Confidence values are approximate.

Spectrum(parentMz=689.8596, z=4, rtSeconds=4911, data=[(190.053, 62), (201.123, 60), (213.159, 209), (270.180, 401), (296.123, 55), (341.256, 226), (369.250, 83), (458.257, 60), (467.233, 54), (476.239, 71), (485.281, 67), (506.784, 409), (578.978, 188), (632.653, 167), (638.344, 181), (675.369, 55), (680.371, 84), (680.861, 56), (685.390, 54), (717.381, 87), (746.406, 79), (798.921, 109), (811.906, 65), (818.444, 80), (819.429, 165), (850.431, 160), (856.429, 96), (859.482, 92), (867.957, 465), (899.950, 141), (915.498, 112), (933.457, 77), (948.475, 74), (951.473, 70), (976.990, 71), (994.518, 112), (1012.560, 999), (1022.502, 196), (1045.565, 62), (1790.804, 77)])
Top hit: AIRPPCPDTAPPSSALHWLADLATQK, 0.90
Mods: none | Formula: C123H194N34O36S | Explained intensity: 37% | From protein: Lysine-specific demethylase 3B (KDM3B, Q7LBC6) | Taxon: Homo sapiens | Residues whose order the peaks leave open: A1-C6, P7-D8, P12-H17, D21-K26
Matched peaks: 467.233 [b9-18^2], 476.239 [b9^2], 578.978 [y16^3], 638.344 [b6], 675.369 [y6], 717.381 [b7-18], 746.406 [y7], 819.429 [y15^2], 850.431 [b8], 856.429 [b17^2], 859.482 [y8], 867.957 [y16^2], 933.457 [b9-18], 951.473 [b9], 994.518 [a10], 1022.502 [b10], 1045.565 [y9]

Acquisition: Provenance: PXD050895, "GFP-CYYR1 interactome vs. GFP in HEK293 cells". Material from Homo sapiens was analysed. Sample conditions: strain: HEK293; material: cell lysate; extract: GFP-Trap affinity pull-down. Digested with trypsin. Spectra were recorded on Q Exactive HF-X using HCD fragmentation.